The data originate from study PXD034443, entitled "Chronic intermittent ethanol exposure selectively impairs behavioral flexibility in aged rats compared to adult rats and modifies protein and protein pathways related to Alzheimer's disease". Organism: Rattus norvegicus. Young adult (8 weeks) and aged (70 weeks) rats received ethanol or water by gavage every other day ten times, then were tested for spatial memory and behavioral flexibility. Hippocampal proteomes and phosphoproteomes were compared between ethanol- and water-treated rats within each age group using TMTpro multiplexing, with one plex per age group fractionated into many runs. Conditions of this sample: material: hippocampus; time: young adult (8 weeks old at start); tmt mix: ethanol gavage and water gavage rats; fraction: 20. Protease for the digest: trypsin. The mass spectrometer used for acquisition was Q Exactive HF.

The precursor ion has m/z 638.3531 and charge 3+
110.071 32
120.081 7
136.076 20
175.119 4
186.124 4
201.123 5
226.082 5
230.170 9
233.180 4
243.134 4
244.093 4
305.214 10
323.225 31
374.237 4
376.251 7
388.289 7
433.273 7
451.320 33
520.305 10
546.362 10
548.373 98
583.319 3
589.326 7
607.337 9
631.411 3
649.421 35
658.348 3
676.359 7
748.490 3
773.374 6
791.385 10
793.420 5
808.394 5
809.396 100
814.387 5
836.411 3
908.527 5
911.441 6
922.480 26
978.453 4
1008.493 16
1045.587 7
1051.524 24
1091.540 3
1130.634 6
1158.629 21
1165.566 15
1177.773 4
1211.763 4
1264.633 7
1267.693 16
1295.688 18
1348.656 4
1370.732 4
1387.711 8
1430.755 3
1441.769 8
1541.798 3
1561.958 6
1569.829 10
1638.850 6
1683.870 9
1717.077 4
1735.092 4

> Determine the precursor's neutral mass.
Mass (neutral) 1912.037 Da, computed as (m/z − 1.00728) × 3.

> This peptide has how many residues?
Residue count: 13.

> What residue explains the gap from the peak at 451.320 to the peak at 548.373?
The spacing comes out at 97.053. That corresponds to proline (P), residue mass 97.053.

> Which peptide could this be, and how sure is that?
{"(+304.21)-AGSSSDLENVTPK(+304.21)": "confident, 99%"}

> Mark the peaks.
809.396 -> b6, 548.373 -> y2, 649.421 -> y3, 451.320 -> y1, 922.480 -> b7, 1051.524 -> b8, 1165.566 -> b9, 520.305 -> b3, 305.214 -> intact tag, 791.385 -> b6-H2O, 607.337 -> b4, 589.326 -> b4-H2O, 1264.633 -> b10, 433.273 -> b2, 376.251 -> b1, 676.359 -> b5-H2O, 226.082 -> int(EN-H2O), 201.123 -> int(VT), 243.134 -> int(LE), 1348.656 -> b11-NH3, 244.093 -> int(EN), 631.411 -> y3-H2O, 748.490 -> y4

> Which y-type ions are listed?
y1, y2, y3 and y4.

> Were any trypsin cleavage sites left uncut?
Zero missed sites.